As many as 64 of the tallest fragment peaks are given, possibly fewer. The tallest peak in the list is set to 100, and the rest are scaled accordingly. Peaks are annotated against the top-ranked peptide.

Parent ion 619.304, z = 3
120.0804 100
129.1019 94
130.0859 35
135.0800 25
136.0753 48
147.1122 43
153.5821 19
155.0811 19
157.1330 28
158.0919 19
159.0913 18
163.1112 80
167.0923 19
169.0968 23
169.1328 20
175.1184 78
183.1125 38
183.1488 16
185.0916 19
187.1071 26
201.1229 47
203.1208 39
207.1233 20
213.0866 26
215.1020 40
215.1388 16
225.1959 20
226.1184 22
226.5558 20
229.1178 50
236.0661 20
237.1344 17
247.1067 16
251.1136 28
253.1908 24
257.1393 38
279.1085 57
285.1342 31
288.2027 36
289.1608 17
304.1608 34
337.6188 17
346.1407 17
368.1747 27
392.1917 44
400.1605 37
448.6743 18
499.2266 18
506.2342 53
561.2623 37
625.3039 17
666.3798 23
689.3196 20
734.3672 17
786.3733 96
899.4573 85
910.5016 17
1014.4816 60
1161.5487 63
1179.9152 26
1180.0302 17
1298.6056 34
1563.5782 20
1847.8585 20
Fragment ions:
120.0804 imm. F
158.0919 y1-17
175.1184 y1
201.1229 a2
229.1178 b2
304.1608 y2
346.1407 internal DVM
368.1747 internal MVH
400.1605 internal HFD
499.2266 y8-17^2
561.2623 y4
689.3196 y5
786.3733 y6
899.4573 y7
1014.4816 y8
1161.5487 y9
1298.6056 y10
Proposed peptide: IDVMVHFDLPQQEER - 0.99
Mods: none
Calculated mass: 1854.8934 Da
Bond coverage: 10 of 14
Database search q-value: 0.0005
Protein match: ATPase family AAA domain-containing protein 3B (ATAD3B, Q5T9A4)
Position in protein: 467-481
Order taken from the database: I1-D2, V3-V5, Q12-E13

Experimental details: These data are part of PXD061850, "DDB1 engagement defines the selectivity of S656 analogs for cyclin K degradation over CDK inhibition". The sample was taken from Homo sapiens. The sample: strain: OCI-AML5; material: cells. Cleavage enzyme: trypsin. Spectra were recorded on Q Exactive HF using HCD fragmentation.